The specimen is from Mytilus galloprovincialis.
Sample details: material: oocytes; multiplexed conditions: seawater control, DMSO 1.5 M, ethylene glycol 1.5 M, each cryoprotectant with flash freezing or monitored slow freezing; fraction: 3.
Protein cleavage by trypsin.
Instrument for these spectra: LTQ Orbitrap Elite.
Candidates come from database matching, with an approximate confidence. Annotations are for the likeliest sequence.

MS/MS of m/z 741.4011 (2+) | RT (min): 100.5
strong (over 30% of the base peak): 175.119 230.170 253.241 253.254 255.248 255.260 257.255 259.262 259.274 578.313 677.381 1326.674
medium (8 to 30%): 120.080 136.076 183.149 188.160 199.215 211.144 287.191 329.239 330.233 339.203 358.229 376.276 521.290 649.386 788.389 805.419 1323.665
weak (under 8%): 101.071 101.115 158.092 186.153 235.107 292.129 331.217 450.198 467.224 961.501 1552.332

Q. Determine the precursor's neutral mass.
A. It comes to 1480.788 Da, via (m/z − 1.00728) × 2.

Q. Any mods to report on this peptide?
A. Yes. Modification entry: a TMT 6/10/11-plex tag on the N-terminus.

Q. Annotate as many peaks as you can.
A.
101.071 → imm Q
136.076 → imm Y
158.092 → y1-NH3
175.119 → y1
230.170 → whole tag
287.191 → b1
292.129 → AYG internal
330.233 → a2
339.203 → PIQ internal
358.229 → b2
450.198 → y3-NH3
467.224 → y3
521.290 → b3
578.313 → b4
649.386 → a5
677.381 → b5
788.389 → y6-NH3
805.419 → y6
961.501 → y8

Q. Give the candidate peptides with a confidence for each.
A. [+229.1629]-GAYGVPIQYER, 99%

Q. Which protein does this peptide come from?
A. E3 ubiquitin-protein ligase (MGAL_10B041534, A0A8B6GSM7), residues 464 to 474.

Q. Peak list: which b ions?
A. b1, b2, b3, b4 and b5.

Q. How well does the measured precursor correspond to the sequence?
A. From the calculated m/z, 741.4011, an error of 0.0 ppm follows.